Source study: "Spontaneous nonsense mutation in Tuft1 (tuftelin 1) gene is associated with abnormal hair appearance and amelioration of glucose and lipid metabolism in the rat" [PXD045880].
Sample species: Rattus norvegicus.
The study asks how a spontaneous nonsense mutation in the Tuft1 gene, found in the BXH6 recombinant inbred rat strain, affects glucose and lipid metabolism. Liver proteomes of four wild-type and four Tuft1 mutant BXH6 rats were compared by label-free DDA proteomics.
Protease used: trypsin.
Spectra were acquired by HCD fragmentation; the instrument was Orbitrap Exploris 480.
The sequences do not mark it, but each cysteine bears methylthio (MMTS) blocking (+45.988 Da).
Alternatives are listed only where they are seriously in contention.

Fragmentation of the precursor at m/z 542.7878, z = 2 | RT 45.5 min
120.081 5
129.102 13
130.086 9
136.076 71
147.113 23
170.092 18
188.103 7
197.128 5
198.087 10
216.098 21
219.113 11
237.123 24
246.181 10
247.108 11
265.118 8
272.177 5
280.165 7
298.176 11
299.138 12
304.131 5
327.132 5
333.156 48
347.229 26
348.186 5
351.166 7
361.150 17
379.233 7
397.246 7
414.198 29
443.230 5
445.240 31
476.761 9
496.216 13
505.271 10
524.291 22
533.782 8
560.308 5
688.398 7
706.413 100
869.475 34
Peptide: GGTYYPVTVK (0.99)
Modified residues: none | Elemental formula: C51H77N11O15 | Calculated monoisotopic mass: 1083.5601 Da | Precursor error: +0.9 ppm | Cleavages seen: 6 of 9 | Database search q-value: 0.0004 | Protein match: Methylcrotonoyl-CoA carboxylase beta chain, mitochondrial (Mccc2, Q5XIT9) | Protein's organism: Rattus norvegicus | Neutral mass: 1083.561 Da | Stretches of unproven order: G1-T3, P6-V7
Peak annotations: 129.102 (y(1)-H2O), 130.086 (y(1)-NH3), 136.076 (imm. Y), 147.113 (y(1)), 188.103 (a(3)), 197.128 (internal PV), 198.087 (b(3)-H2O), 216.098 (b(3)), 237.123 (internal TY-CO), 246.181 (y(2)), 247.108 (internal TY-H2O), 265.118 (internal TY), 272.177 (y(5)++), 280.165 (internal PVT-H2O), 298.176 (internal PVT), 299.138 (internal YY-CO), 327.132 (internal YY), 347.229 (y(3)), 361.150 (b(4)-H2O), 397.246 (internal PVTV), 476.761 (y(8)-H2O++), 505.271 (y(9)-H2O++), 533.782 (prec-H2O++), 688.398 (y(6)-H2O), 706.413 (y(6)), 869.475 (y(7))